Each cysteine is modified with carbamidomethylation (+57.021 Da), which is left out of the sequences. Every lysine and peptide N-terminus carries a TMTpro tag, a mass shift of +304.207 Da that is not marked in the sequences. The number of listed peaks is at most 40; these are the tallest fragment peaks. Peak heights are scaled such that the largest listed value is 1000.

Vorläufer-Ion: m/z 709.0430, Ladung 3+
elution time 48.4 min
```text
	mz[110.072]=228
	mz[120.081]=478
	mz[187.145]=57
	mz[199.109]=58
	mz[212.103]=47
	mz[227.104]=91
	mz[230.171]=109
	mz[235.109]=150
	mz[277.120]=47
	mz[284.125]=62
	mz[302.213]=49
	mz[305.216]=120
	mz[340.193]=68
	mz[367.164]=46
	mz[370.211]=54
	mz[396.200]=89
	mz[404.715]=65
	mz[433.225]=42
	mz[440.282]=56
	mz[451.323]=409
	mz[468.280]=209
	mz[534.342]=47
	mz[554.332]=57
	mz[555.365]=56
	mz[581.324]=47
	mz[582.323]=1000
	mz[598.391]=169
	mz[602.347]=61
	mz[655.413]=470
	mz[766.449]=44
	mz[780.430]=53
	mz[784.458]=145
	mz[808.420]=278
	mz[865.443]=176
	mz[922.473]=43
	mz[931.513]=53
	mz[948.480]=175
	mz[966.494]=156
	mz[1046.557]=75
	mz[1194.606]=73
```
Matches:
1. YNPEGTIDFEGFK, 0.99
Modifications: only the fixed ones; Matched intensity: 78%; Cleavages seen: 11 of 12; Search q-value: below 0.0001; Residues the ladder does not order: P3-E4
Peak assignments:
b2 582.323
imm F 120.081
y3 655.413
y1 451.323
b4 808.420
b1 468.280
b5 865.443
b6-H2O 948.480
y2 598.391
b6 966.494
y4 784.458
whole tag 305.216
internal PE 227.104
y6 1046.557
b8 1194.606
internal PEG 284.125
internal PE-CO 199.109
a2 554.332
a1 440.282
a4 780.430
internal NP 212.103
internal FE 277.120
y4-H2O 766.449

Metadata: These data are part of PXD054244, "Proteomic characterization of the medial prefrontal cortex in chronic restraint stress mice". Organism of origin: Mus musculus. Proteins were subjected to digestion with trypsin. Measured on Orbitrap Fusion Lumos.